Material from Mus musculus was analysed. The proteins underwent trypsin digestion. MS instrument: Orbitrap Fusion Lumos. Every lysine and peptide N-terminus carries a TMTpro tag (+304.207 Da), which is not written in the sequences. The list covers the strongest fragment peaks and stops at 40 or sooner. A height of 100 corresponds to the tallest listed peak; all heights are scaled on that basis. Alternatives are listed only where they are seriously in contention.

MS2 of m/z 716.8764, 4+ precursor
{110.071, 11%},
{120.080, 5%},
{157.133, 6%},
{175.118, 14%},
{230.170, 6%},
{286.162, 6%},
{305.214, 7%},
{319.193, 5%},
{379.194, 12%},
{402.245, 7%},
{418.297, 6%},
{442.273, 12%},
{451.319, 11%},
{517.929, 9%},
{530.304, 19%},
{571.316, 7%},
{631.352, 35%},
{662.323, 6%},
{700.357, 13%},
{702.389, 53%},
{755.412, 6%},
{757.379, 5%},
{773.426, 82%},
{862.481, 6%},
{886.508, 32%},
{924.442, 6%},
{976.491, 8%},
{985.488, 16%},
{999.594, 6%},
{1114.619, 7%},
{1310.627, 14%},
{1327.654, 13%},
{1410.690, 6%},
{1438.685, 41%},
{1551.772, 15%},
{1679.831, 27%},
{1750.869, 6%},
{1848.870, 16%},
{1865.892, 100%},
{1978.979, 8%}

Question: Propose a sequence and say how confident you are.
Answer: HEEGLDTSHQLQADILAATQNLR (prob. 99%)

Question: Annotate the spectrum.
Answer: [(175.118, "y1"), (402.245, "y3"), (530.304, "y4"), (631.352, "y5"), (702.389, "y6"), (773.426, "y7"), (886.508, "y8"), (999.594, "y9"), (1114.619, "y10"), (442.273, "b1"), (571.316, "b2"), (286.162, "b2^2"), (700.357, "b3"), (757.379, "b4"), (379.194, "b4^2"), (985.488, "b6"), (1310.627, "b9"), (1438.685, "b10"), (1551.772, "b11"), (517.929, "b11^3"), (1679.831, "b12"), (1750.869, "b13"), (1865.892, "b14"), (1978.979, "b15"), (755.412, "y7-18"), (1848.870, "b14-17"), (924.442, "b14-18^2"), (1410.690, "a10"), (110.071, "Imm-H"), (305.214, "tag ion")]

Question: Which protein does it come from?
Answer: Transmembrane protein 119 (Tmem119, Q8R138), residues 157 to 179.